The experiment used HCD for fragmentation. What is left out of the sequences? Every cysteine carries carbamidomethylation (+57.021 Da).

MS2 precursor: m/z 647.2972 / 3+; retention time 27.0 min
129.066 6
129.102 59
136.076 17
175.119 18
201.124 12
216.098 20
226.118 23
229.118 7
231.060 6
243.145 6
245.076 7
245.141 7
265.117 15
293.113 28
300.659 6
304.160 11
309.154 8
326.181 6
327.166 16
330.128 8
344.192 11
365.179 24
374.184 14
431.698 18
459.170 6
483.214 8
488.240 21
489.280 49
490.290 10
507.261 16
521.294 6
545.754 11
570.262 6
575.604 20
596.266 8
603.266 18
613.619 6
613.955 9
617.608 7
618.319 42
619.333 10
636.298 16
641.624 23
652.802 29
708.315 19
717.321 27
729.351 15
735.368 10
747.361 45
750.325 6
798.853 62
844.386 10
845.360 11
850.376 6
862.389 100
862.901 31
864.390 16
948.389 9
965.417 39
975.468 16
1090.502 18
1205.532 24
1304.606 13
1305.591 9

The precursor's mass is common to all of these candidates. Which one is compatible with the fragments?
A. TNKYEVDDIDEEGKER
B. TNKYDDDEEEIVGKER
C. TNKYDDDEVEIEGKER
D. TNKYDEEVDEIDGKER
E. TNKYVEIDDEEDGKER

The answer is A, TNKYEVDDIDEEGKER.

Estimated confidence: 99%
Annotated peaks: Imm-Y at 136.076; y1 at 175.119; internal EV-CO at 201.124; b2 at 216.098; internal EV at 229.118; internal DD at 231.060; internal NK at 243.145; internal DE at 245.076; y4^2+ at 245.141; internal YE-CO at 265.117; internal YE at 293.113; y5-H2O^2+ at 300.659; y2 at 304.160; b3-H2O at 326.181; b3-NH3 at 327.166; internal VDD at 330.128; b3 at 344.192; y6-H2O^2+ at 365.179; y6^2+ at 374.184; y7^2+ at 431.698; internal EVDD at 459.170; b8^2+ at 483.214; y8^2+ at 488.240; y4 at 489.280; b4 at 507.261; y9^2+ at 545.754; y14^3+ at 575.604; y10^2+ at 603.266; y15^3+ at 613.619; y15^3+ isotope at 613.955; y5 at 618.319; b5 at 636.298; parent-NH3^3+ at 641.624; y11^2+ at 652.802; y12-H2O^2+ at 708.315; y12^2+ at 717.321; y6-H2O at 729.351; b6 at 735.368; y6 at 747.361; y13^2+ at 798.853; y7-H2O at 844.386; y7-NH3 at 845.360; y7 at 862.389; y14^2+ at 862.901; b8-NH3 at 948.389; b8 at 965.417; y8 at 975.468; y9 at 1090.502; y10 at 1205.532; y11 at 1304.606